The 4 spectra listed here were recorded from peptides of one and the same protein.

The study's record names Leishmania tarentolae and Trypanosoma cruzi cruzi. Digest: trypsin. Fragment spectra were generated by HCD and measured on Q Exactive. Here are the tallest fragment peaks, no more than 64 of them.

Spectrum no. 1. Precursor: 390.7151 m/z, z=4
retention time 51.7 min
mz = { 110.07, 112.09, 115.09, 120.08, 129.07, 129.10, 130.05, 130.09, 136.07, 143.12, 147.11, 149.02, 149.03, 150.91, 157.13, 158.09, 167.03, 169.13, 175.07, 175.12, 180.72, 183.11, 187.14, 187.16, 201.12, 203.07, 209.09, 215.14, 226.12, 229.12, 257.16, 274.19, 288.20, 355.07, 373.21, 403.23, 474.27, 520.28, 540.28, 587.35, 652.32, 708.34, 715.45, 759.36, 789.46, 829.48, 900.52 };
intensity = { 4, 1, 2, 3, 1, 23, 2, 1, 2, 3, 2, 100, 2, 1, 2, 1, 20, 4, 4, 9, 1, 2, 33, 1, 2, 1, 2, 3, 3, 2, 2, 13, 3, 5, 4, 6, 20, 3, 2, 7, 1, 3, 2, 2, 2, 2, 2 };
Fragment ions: 175.12: y(1), 274.19: y(2), 403.23: y(3), 474.27: y(4), 587.35: y(5), 715.45: y(6), 829.48: y(7), 900.52: y(8), 215.14: b(2), 158.09: y(1)-NH3, 257.16: y(2)-NH3, 187.14: a(2), 112.09: immonium R-NH3
Likeliest peptide: TLDSDKANKLAEVR
Confidence: 0.99

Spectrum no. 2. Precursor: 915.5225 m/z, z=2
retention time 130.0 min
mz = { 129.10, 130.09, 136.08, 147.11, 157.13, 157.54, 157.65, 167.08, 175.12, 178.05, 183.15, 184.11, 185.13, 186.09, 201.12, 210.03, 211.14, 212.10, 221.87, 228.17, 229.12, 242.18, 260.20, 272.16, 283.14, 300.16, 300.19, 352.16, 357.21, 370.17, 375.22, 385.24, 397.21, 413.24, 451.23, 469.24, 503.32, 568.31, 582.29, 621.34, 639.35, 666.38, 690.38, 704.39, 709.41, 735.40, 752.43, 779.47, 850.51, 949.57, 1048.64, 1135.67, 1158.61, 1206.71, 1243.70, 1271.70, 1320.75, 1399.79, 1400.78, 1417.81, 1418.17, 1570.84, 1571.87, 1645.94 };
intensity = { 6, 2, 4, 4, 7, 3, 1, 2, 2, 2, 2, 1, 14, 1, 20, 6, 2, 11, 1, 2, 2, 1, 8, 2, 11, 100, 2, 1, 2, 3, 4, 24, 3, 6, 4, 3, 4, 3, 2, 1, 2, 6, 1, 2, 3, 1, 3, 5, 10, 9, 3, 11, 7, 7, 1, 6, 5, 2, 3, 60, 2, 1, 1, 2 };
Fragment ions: 147.11: y(1), 260.20: y(2), 375.22: y(3), 503.32: y(4), 666.38: y(5), 779.47: y(6), 850.51: y(7), 949.57: y(8), 1048.64: y(9), 1135.67: y(10), 1206.71: y(11), 1320.75: y(12), 1417.81: y(13), 709.41: y(13)^2+, 185.13: b(2), 300.16: b(3), 413.24: b(4), 1570.84: b(15), 129.10: y(1)-H2O, 130.09: y(1)-NH3, 242.18: y(2)-H2O, 357.21: y(3)-H2O, 1399.79: y(13)-H2O, 1400.78: y(13)-NH3, 157.13: a(2), 272.16: a(3), 385.24: a(4), 183.15: internal IP-CO, 184.11: internal PN-CO, 186.09: internal NA, 201.12: internal DI-CO, 211.14: internal IP, 212.10: internal PN, 229.12: internal DI, 283.14: internal PNA, 370.17: internal PNAS, 397.21: internal ADIP, 469.24: internal PNASV, 568.31: internal PNASVV, 136.08: immonium Y
Likeliest peptide: LADIPNASVVALYKDLK
Confidence: 0.99

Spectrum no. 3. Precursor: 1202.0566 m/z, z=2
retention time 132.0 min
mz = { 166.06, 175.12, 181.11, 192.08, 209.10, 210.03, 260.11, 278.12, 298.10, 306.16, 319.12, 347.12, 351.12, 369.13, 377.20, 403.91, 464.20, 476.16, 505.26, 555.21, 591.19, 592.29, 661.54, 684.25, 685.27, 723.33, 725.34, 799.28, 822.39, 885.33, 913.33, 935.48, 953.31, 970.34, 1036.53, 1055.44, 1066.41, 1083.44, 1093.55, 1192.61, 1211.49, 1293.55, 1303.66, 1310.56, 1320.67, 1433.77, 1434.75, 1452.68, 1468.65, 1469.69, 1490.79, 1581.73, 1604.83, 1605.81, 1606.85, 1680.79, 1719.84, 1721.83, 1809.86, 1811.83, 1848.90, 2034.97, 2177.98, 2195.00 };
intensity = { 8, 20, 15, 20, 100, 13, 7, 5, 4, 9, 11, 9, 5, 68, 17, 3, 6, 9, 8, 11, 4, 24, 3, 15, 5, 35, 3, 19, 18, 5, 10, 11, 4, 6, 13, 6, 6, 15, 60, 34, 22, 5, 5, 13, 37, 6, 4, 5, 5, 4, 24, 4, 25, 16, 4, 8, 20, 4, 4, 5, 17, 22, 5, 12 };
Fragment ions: 175.12: y(1), 306.16: y(2), 377.20: y(3), 505.26: y(4), 592.29: y(5), 723.33: y(6), 822.39: y(7), 935.48: y(8), 1036.53: y(9), 1093.55: y(10), 1192.61: y(11), 1320.67: y(12), 1433.77: y(13), 1490.79: y(14), 1604.83: y(15), 1719.84: y(16), 1848.90: y(17), 2034.97: y(18), 2195.00: y(19), 209.10: b(2), 369.13: b(3), 555.21: b(4), 684.25: b(5), 799.28: b(6), 913.33: b(7), 970.34: b(8), 1083.44: b(9), 1211.49: b(10), 1310.56: b(11), 1468.65: b(13), 1581.73: b(14), 1680.79: b(15), 1811.83: b(16), 1303.66: y(12)-NH3, 2177.98: y(19)-NH3, 351.12: b(3)-H2O, 953.31: b(8)-NH3, 1066.41: b(9)-NH3, 1293.55: b(11)-NH3, 181.11: a(2), 885.33: a(7), 1055.44: a(9), 298.10: internal HC[+57.0215], 319.12: internal C[+57.0215]W-CO, 347.12: internal C[+57.0215]W, 476.16: internal C[+57.0215]WE, 591.19: internal C[+57.0215]WED
Likeliest peptide: AHC[+57.0215]WEDNGLQVGTLVMSQAMR
Confidence: 0.99

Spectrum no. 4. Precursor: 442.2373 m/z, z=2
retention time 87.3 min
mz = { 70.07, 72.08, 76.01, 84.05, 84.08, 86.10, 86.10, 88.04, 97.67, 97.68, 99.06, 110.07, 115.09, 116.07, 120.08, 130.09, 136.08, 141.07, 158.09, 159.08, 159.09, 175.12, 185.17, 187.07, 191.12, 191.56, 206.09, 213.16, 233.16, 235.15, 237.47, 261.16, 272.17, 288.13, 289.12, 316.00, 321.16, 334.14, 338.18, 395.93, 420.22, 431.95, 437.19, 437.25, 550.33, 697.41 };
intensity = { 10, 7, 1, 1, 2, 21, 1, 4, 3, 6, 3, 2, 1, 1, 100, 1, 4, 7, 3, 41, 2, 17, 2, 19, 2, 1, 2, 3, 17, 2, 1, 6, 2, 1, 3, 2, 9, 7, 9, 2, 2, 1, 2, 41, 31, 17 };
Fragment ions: 175.12: y(1), 338.18: y(2), 437.25: y(3), 550.33: y(4), 697.41: y(5), 187.07: b(2), 334.14: b(3), 158.09: y(1)-NH3, 321.16: y(2)-NH3, 420.22: y(3)-NH3, 88.04: a(1), 159.08: a(2), 185.17: internal IV-CO, 213.16: internal IV, 233.16: internal FI-CO, 261.16: internal FI, 72.08: immonium V, 86.10: immonium L/I, 120.08: immonium F, 136.08: immonium Y
Likeliest peptide: DAFIVYR
Confidence: 0.99

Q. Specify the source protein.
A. Uncharacterized protein (LtaPh_2117000, A0A640KFB9, Leishmania tarentolae).

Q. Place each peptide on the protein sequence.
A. AHCWEDNGLQVGTLVMSQAMR (156-176), LADIPNASVVALYKDLK (276-292), DAFIVYR (428-434), TLDSDKANKLAEVR (501-514).

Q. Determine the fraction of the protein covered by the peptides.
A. A total of 59 of 544 residues (11%).